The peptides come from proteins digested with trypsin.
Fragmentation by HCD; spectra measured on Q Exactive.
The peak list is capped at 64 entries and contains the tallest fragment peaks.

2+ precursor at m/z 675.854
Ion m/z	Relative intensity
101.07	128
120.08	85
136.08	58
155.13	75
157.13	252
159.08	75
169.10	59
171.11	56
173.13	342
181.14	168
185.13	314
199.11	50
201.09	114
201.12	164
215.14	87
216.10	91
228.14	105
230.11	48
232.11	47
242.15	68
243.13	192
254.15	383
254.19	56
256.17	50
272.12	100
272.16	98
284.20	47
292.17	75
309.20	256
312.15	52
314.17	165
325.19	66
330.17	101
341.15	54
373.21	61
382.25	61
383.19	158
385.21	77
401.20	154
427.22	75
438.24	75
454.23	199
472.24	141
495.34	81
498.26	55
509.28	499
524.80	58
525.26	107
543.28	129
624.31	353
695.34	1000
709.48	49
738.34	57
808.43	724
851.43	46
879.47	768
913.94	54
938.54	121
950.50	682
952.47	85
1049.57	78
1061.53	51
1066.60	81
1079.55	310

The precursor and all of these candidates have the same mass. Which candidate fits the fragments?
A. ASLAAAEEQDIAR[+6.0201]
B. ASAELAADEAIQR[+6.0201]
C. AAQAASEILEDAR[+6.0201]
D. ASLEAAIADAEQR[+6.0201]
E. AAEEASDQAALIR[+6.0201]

Option D. How many b and y ions does each candidate match? 4 for A, 8 for B, 1 for C, 15 for D and 2 for E.

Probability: 0.99
Peak annotations: 181.14 is y1+ +R[+6.0201], 309.20 is y2+ +Q, 438.24 is y3+ +E, 509.28 is y4+ +A, 624.31 is y5+ +D, 695.34 is y6+ +A, 808.43 is y7+ +I, 879.47 is y8+ +A, 950.50 is y9+ +A, 1079.55 is y10+ +E, 159.08 is b2+ +AS, 272.16 is b3+ +L, 401.20 is b4+ +E, 472.24 is b5+ +A, 543.28 is b6+ +A, 292.17 is y2-NH3+, 1061.53 is y10-H2O+, 254.15 is b3-H2O+, 383.19 is b4-H2O+, 454.23 is b5-H2O+, 525.26 is b6-H2O+, 373.21 is a4+, 157.13 is int. AI-CO, 173.13 is int. SL-CO, 185.13 is int. AI, 201.09 is int. EA, 201.12 is int. SL, 215.14 is int. LE-CO, 243.13 is int. LE, 256.17 is int. AAI, 272.12 is int. EAA, 312.15 is int. SLE-H2O, 314.17 is int. LEA, 330.17 is int. SLE, 385.21 is int. LEAA, 101.07 is Q immonium